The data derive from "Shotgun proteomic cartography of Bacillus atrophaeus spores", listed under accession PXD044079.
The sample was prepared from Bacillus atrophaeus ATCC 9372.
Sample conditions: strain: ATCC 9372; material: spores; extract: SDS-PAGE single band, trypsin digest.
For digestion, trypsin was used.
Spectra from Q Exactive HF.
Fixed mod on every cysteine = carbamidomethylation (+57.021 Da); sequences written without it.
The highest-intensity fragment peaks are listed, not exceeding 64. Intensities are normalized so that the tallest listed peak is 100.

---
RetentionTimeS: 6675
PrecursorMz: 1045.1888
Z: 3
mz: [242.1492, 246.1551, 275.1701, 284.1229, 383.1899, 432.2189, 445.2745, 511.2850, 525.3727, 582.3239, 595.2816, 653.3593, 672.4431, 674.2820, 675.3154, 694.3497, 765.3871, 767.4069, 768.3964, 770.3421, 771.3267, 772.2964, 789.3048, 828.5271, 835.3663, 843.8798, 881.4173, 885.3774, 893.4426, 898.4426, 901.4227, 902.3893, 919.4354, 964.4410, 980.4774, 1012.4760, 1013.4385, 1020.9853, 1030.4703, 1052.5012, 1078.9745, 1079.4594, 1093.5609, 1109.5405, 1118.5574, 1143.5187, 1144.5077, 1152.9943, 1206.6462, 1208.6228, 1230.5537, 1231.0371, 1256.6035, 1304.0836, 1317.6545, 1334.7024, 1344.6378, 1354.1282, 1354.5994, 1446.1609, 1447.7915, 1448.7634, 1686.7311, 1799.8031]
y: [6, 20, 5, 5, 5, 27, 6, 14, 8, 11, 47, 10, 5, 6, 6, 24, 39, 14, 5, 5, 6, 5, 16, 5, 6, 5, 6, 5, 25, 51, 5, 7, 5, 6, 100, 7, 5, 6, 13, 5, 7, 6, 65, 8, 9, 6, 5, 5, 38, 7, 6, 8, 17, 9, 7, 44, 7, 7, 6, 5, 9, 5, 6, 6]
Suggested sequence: KPDAVAANMPGGFSNNDIQLLSQAVYGEAR
Probability: 99%
Mods: none; Elemental formula: C135H213N39O45S; Monoisotopic mass: 3132.5298 Da; Mass error: +4.7 ppm; Backbone bonds with an ion: 18 of 29; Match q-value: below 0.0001; Order not fixed by the main ion series: K1-V5, P10-G12, S14-D17, G27-E28, A29-R30
Explained peaks:
- int IQ, 242.1492
- y2+, 246.1551
- int PDA, 284.1229
- int PDAV, 383.1899
- y4+, 432.2189
- b5+, 511.2850
- b6+, 582.3239
- y5+, 595.2816
- b7+, 653.3593
- y6+, 694.3497
- y7+, 765.3871
- b8+, 767.4069
- b17-NH3++, 835.3663
- b17++, 843.8798
- b9-NH3+, 881.4173
- y8+, 893.4426
- b9+, 898.4426
- b19++, 964.4410
- y9+, 980.4774
- b20-NH3++, 1012.4760
- b20++, 1020.9853
- y10+, 1093.5609
- b12+, 1109.5405
- y21++, 1118.5574
- y11+, 1206.6462
- b13+, 1256.6035
- y12+, 1334.7024
- y13+, 1447.7915
- b17+, 1686.7311